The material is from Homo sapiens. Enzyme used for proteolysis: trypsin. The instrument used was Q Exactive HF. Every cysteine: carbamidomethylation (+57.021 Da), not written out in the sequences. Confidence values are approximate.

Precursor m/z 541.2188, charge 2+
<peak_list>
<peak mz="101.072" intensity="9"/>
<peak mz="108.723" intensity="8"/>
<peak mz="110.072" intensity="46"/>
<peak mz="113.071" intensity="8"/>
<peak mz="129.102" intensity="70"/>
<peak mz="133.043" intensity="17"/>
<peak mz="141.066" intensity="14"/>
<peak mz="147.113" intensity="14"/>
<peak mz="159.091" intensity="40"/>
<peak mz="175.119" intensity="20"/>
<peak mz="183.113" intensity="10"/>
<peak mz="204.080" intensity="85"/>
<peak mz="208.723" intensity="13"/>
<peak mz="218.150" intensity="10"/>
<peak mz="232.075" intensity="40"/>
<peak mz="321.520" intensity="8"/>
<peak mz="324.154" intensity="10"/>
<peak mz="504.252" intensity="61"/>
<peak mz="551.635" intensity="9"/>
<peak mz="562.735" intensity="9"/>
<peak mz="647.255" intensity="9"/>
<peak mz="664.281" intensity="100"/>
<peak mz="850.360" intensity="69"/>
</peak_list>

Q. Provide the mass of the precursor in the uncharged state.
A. Neutral mass = 2 × (m/z − 1.00728) = 1080.423 Da.

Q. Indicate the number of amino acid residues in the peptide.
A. 9 residues in total.

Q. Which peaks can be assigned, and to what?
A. 175.119 is y1+ +R | 504.252 is y5+ | 664.281 is y6+ +C | 850.360 is y7+ +W | 232.075 is b2+ +CA | 647.255 is y6-NH3+ | 133.043 is a1+ | 204.080 is a2+ | 101.072 is immonium Q | 159.091 is immonium W

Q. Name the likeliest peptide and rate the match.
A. CAWCGGQSR (confidence 0.99)

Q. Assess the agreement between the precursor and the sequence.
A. Taking 541.2187 as the calculated m/z, the error equals +0.1 ppm.

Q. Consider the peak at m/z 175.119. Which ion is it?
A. For m/z 175.119, the assignment is y1+: the last residue (R), charge 1+.

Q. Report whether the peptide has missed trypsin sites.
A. It has none.

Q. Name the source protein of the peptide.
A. Plexin-B2 (PLXNB2, O15031), residues 779 to 787.